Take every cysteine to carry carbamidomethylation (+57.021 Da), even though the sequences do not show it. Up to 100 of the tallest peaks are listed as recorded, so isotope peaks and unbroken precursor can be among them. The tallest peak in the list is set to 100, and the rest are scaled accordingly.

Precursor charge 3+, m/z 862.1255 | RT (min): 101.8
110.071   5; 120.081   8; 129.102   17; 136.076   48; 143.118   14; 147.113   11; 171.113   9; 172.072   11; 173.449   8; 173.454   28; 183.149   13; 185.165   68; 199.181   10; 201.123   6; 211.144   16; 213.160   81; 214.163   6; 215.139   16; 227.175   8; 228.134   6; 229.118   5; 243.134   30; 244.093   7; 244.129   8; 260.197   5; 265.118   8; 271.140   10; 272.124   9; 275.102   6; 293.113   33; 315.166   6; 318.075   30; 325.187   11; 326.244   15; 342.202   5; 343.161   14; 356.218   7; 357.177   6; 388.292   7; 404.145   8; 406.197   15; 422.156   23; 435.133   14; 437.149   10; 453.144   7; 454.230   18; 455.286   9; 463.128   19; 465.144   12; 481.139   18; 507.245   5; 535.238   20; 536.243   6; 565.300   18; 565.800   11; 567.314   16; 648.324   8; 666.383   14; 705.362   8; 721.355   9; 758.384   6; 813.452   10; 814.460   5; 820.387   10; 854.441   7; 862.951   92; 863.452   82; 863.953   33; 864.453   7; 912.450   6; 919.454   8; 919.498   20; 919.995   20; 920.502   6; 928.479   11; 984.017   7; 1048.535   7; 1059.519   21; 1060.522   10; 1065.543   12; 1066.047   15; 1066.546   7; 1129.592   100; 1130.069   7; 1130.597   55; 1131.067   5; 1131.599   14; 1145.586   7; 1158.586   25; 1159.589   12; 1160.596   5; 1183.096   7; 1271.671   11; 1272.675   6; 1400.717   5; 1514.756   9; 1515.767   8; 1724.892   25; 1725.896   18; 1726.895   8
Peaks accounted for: 147.113 y1+ +K, 260.197 y2+ +L, 388.292 y3+ +K, 666.383 y5+ +YD, 813.452 y6+ +F, 928.479 y7+ +D, 1059.519 y8+ +M, 1158.586 y9+ +V, 1271.671 y10+ +I, 1400.717 y11+ +E, 1514.756 y12+ +N, 1724.892 y14+ +PL, 919.498 y15++ +I, 984.017 y16++ +E, 1065.543 y17++ +Y, 1130.069 y18++ +E, 213.160 b2+ +VL, 326.244 b3+ +L, 455.286 b4+ +E, 129.102 y1-H2O+, 854.441 y14-NH3++, 185.165 a2+, 325.187 int(PLN), 342.202 int(EIV), 356.218 int(LLE), 357.177 int(LNE), 404.145 int(EYE-H2O), 406.197 int(LEY), 422.156 int(EYE), 454.230 int(PLNE), 535.238 int(LEYE), 567.314 int(PLNEI), 120.081 F immonium, 136.076 Y immonium, 214.163 b2+ iso1, 536.243 int(LEYE) iso1, 814.460 y6+ iso1, 919.995 y15++ iso1, 920.502 y15++ iso2, 1060.522 y8+ iso1, 1066.047 y17++ iso1, 1066.546 y17++ iso2, 1159.589 y9+ iso1, 1160.596 y9+ iso2, 1272.675 y10+ iso1, 1515.767 y12+ iso1, 1725.896 y14+ iso1, 1726.895 y14+ iso2
Peptide call: VLLEYEIPLNEIVMDFYDKLK
Reliability: 99%
Modifications: none | Monoisotopic mass: 2583.3546 Da | Matched intensity: 44% | Bonds covered: 17 of 20 | Protein match: Elongation factor 4 (lepA, A0AA86AJ50) | Taxon: Sulfurospirillum multivorans | Precursor neutral mass: 2583.355 Da

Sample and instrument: The study covers Sulfurospirillum multivorans and Sulfurospirillum cavolei NBRC 109482. Experimental condition: material: cells; extract: crude extract, short SDS gel cleanup. Protease: trypsin. Fragmentation by HCD; spectra measured on Orbitrap Fusion.